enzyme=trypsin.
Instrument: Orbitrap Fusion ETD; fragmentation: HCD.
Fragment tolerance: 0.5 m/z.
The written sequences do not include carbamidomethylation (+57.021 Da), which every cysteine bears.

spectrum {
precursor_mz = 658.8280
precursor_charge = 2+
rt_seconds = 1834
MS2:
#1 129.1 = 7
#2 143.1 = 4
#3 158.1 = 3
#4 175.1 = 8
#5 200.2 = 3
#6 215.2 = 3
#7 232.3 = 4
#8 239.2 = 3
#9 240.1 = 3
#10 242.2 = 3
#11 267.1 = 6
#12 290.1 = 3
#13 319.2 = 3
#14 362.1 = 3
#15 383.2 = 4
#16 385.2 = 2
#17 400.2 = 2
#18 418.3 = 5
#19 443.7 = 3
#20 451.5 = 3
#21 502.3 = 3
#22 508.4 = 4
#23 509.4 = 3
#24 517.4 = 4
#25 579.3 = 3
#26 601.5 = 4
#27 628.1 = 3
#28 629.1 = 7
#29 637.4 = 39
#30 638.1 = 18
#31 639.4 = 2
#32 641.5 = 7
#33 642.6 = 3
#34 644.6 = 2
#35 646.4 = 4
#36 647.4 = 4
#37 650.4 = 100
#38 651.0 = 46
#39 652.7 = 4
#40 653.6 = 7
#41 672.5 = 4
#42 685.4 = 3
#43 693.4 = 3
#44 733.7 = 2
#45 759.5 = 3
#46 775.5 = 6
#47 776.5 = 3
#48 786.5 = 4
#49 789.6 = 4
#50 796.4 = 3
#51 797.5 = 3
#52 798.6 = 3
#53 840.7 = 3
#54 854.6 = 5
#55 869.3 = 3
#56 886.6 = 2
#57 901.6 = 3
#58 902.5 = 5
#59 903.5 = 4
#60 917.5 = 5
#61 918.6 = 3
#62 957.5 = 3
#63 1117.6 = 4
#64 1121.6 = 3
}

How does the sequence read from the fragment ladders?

The precursor ion at m/z 658.8280 carries charge 2+, so its neutral mass is 1315.641 Da.

In the y series, reading runs from the C-terminus and begins at water plus a proton (19.018):
y1 175.1: +156.1 = R
y2 232.3: +57.2 = G
y(n) 502.3: +270.0 = a gap that may be N + R (this step gives no order)
y(n) 672.5: +170.2 = a gap that may be A + V, or G + L/I (this step gives no order)
y(n) 786.5: +114.0 = N
y(n) 917.5: +131.0 = M
y(n) 1117.6: +200.1 = a gap that may be A + E, or L/I + S, or T + V (this step gives no order)
Last y -> MH+ (whole peptide): 199.0 = a gap that may be A + K/Q (this step gives no order)

b ladder (N-terminus first), start = proton (1.007):
b(n) 200.2: +199.2 = a gap that may be A + K/Q (this step gives no order)
b(n) 400.2: +200.0 = a gap that may be A + E, or L/I + S, or T + V (this step gives no order)
b(n) 886.6: +486.4 = an unresolved gap
b(n) 957.5: +70.9 = A
From: last b ion; to: whole peptide (MH+ - H2O); difference: 341.1 = an unresolved gap

The complement of y 502.3 lies 71.2 from b 886.6: A
The complement of y 232.3 lies 127.9 from b 957.5: K/Q

These steps get as far as <gap 199.2><gap 200.0>MN<gap 170.2>AA(K/Q)GR, leaving the gaps open.

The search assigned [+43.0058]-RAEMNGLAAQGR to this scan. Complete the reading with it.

Gap 199.2 -> [+43.0058]-R (199.107)
Gap 200.0 -> AE (200.080)
Gap 170.2 -> GL (170.106)
Peptide mass: 1315.642 Da (calculated).

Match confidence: 85%
Peak identities: {"175.1": "y1", "200.2": "b1", "215.2": "y2-NH3", "232.3": "y2", "383.2": "b3-NH3", "400.2": "b3", "502.3": "y5", "672.5": "y7", "685.4": "b6-NH3", "786.5": "y8", "886.6": "b8", "917.5": "y9", "918.6": "y9 iso1", "957.5": "b9", "1117.6": "y11"}